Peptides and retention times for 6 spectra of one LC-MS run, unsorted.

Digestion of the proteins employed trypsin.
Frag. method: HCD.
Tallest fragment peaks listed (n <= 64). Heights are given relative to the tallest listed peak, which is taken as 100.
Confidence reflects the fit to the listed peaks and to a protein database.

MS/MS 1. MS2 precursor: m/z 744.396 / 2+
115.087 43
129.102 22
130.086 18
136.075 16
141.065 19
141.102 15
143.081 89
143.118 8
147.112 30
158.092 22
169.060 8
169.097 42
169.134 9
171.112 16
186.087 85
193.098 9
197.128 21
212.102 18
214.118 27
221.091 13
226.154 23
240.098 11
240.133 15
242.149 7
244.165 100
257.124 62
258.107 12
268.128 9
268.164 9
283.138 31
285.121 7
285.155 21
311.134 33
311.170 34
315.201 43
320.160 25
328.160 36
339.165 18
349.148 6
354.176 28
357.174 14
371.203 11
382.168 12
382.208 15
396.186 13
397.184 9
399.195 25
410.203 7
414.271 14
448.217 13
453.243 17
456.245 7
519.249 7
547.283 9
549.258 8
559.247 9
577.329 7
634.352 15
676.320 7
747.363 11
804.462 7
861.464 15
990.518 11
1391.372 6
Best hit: AAANAVEGAVGYVAPK [high]
Fragment annotation: a2 (115.087), y1-18 (129.102), y1-17 (130.086), Imm-Y (136.075), b2 (143.081), y1 (147.112), b3 (214.118), y2-18 (226.154), int(EGA-18) (240.098), y2 (244.165), int(AAN) (257.124), int(EGA) (258.107), int(VAP) (268.164), int(NAV) (285.155), b4-17 (311.134), y3 (315.201), int(VGY) (320.160), b4 (328.160), int(AVEG) (357.174), a5 (371.203), b5-17 (382.168), b5 (399.195), y4 (414.271), y5 (577.329), y6 (634.352), y8 (804.462), y10 (990.518)
Retention time: 37.5 min

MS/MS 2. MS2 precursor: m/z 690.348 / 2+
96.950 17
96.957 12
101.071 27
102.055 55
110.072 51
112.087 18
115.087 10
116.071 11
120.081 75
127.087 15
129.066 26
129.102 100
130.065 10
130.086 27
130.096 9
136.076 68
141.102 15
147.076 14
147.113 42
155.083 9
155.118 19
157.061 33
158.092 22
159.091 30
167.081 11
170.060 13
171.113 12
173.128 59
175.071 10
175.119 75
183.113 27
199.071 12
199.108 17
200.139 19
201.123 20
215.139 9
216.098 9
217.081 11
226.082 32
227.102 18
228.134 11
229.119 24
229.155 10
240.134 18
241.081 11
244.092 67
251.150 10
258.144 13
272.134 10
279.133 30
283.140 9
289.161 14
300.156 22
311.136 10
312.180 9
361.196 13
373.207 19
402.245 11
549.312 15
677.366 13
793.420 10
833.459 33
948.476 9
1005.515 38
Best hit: SSSIGDGVQFLNR [high]
Fragment annotation: Imm-Q (101.071), Imm-R-17 (112.087), Imm-F (120.081), a2 (147.076), b2-18 (157.061), y1-17 (158.092), b2 (175.071), y1 (175.119), int(SIG-18) (240.134), b3-18 (244.092), int(SIG) (258.144), y2-17 (272.134), y2 (289.161), y3 (402.245), y4 (549.312), y5 (677.366), y7 (833.459), y8 (948.476), y9 (1005.515)
Retention time: 40.5 min

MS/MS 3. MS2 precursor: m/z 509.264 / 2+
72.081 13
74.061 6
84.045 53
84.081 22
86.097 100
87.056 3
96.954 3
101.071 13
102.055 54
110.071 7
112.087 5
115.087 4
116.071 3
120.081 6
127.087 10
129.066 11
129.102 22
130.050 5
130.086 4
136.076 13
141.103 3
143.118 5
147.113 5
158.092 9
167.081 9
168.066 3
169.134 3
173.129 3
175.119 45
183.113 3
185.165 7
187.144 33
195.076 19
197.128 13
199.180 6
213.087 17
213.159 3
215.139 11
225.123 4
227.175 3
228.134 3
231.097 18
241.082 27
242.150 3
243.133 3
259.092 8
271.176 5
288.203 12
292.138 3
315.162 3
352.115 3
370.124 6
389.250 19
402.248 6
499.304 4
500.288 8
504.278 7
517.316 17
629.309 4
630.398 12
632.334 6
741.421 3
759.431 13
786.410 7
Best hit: EEELQTLR [high]
Fragment annotation: Imm-T (74.061), Imm-E-18 (84.045), Imm-L/I (86.097), Imm-Q (101.071), a1 (102.055), Imm-R-17 (112.087), y1-17 (158.092), y1 (175.119), int(TL-28) (187.144), int(TL-18) (197.128), int(TL) (215.139), int(EL-18) (225.123), a2 (231.097), b2-18 (241.082), int(LQ) (242.150), int(EL) (243.133), b2 (259.092), y2-17 (271.176), y2 (288.203), b3-18 (370.124), y3 (389.250), y4-17 (500.288), y5 (630.398), y6-18 (741.421), y6 (759.431)
Retention time: 22.9 min

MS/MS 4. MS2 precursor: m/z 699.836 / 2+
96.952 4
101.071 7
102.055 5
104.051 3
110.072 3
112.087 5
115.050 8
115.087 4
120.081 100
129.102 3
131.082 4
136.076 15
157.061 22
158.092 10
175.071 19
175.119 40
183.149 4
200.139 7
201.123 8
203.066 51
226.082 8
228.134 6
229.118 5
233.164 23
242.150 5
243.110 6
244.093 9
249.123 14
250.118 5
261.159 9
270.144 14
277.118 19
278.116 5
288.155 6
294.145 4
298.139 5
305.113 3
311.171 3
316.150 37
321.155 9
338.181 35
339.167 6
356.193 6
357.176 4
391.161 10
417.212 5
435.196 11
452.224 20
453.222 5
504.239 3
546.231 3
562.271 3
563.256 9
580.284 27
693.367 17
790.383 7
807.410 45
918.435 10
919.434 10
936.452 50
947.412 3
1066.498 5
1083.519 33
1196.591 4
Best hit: SDLFENLQNYR [high]
Fragment annotation: Imm-Q (101.071), Imm-E (102.055), Imm-R-17 (112.087), Imm-F (120.081), Imm-Y (136.076), y1-17 (158.092), a2 (175.071), y1 (175.119), int(NL-28) (200.139), int(DL-28) (201.123), b2 (203.066), int(EN-18) (226.082), int(NL) (228.134), int(DL) (229.118), int(LF-28) (233.164), int(LQ) (242.150), int(QN) (243.110), int(EN) (244.093), int(FE-28) (249.123), int(LF) (261.159), int(FE) (277.118), a3 (288.155), b3-18 (298.139), b3 (316.150), y2-17 (321.155), y2 (338.181), int(ENL-18) (339.167), int(NLQ) (356.193), int(ENL) (357.176), int(FEN) (391.161), y3-17 (435.196), y3 (452.224), y4-18 (562.271), y4-17 (563.256), y4 (580.284), y5 (693.367), y6-17 (790.383), y6 (807.410), y7-18 (918.435), y7-17 (919.434), y7 (936.452), y8-17 (1066.498), y8 (1083.519)
Retention time: 52.8 min

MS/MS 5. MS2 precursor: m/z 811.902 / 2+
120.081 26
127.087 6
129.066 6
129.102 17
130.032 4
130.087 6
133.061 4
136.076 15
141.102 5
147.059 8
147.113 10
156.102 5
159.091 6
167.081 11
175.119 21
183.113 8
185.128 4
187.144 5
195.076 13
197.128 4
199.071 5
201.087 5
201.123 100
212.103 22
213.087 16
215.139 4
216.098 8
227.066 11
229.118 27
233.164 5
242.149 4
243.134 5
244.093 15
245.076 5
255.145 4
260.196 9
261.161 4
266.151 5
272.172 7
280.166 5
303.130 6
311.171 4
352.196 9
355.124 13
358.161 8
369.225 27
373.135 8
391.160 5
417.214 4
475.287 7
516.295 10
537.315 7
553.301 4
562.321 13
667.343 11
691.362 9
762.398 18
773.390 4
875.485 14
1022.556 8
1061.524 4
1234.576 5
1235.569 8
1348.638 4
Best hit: DIEDQFLAESSQLK [high]
Fragment annotation: Imm-F (120.081), y1-18 (129.102), y1-17 (130.087), y1 (147.113), a2 (201.123), b2 (229.118), y2 (260.196), int(SSQ) (303.130), int(EDQ-18) (355.124), b3 (358.161), int(EDQ) (373.135), int(DQF) (391.160), y4 (475.287), y5 (562.321), y6 (691.362), y7 (762.398), y8 (875.485), y9 (1022.556)
Retention time: 60.1 min

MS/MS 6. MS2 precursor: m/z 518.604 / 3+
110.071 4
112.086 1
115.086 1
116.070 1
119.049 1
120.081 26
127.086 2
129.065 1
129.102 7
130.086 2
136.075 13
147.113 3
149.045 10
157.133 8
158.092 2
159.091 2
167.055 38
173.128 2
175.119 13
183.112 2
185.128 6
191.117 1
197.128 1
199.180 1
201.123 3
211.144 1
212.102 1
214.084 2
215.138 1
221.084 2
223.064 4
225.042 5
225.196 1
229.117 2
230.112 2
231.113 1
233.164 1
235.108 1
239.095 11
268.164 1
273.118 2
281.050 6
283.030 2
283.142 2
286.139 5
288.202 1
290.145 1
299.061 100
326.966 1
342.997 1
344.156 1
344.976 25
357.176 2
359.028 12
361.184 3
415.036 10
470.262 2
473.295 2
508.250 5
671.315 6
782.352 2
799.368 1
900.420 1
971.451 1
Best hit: LAIGDLATQYFADR [high]
Fragment annotation: Imm-R-17 (112.086), Imm-F (120.081), Imm-Y (136.075), a2 (157.133), y1-17 (158.092), y1 (175.119), b2 (185.128), y2-17 (273.118), int(IGD) (286.139), y2 (290.145), y3-17 (344.156), int(AIGD) (357.176), y3 (361.184), b5 (470.262), y4 (508.250), y5 (671.315), y6-17 (782.352), y6 (799.368), y7 (900.420), y8 (971.451)
Retention time: 63.7 min